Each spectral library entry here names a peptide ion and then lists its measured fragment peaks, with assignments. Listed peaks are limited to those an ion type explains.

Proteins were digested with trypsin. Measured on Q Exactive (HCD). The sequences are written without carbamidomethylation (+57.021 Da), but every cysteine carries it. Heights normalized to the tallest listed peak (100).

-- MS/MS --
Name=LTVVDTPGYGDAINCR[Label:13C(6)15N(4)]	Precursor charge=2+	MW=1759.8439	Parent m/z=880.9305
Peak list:
    136.076 = 12 "imm Y"
    155.082 = 6 "internal PG"
    171.149 = 5 "internal VV-CO"
    183.113 = 4 "internal TV-H2O"
    185.128 = 4 "y1"
    187.145 = 14 "a2"
    197.129 = 35 "b2-H2O"
    199.144 = 5 "internal VV"
    201.124 = 7 "internal TV"
    215.104 = 4 "internal VD"
    215.139 = 26 "b2"
    217.083 = 4 "internal DT"
    296.197 = 60 "b3-H2O"
    298.138 = 4 "internal VDT-H2O"
    314.172 = 6 "internal VVD"
    314.207 = 12 "b3"
    316.150 = 6 "internal VDT"
    345.157 = 5 "y2"
    385.279 = 4 "a4"
    413.277 = 4 "b4"
    459.198 = 5 "y3"
    566.756 = 13 "y10 2+"
    572.284 = 6 "y4"
    608.275 = 4 "y11-H2O 2+"
    629.352 = 5 "b6"
    643.327 = 25 "y5"
    815.368 = 21 "y7"
    1035.438 = 18 "y9"
    1132.512 = 100 "y10"
    1233.559 = 27 "y11"
    1348.588 = 25 "y12"
    1447.622 = 14 "y13"
How sure: very high

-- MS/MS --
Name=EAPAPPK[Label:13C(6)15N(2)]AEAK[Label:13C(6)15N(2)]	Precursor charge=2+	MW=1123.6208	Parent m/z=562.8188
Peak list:
    102.055 = 6 "a1"
    137.117 = 41 "y1-H2O"
    141.103 = 47 "internal AP-CO"
    155.127 = 18 "y1"
    169.098 = 50 "internal AP"
    173.092 = 38 "a2"
    183.077 = 15 "b2-H2O"
    201.087 = 15 "b2"
    226.164 = 27 "y2"
    280.130 = 29 "b3-H2O"
    298.140 = 10 "b3"
    330.206 = 4 "y6 2+"
    331.224 = 5 "internal PPK[Label:13C(6)15N(2)]"
    369.174 = 3 "b4"
    369.729 = 4 "y7-H2O 2+"
    378.733 = 100 "y7 2+"
    414.249 = 4 "y8 2+"
    426.243 = 3 "y4"
    462.778 = 55 "y9 2+"
    531.301 = 12 "internal PPK[Label:13C(6)15N(2)]AE"
    545.325 = 4 "y5-NH3"
    553.813 = 13 "prec-H2O 2+"
    602.341 = 9 "internal PPK[Label:13C(6)15N(2)]AEA"
    659.408 = 25 "y6"
    738.445 = 5 "y7-H2O"
    756.459 = 89 "y7"
    827.494 = 12 "y8"
    924.548 = 12 "y9"
How sure: very high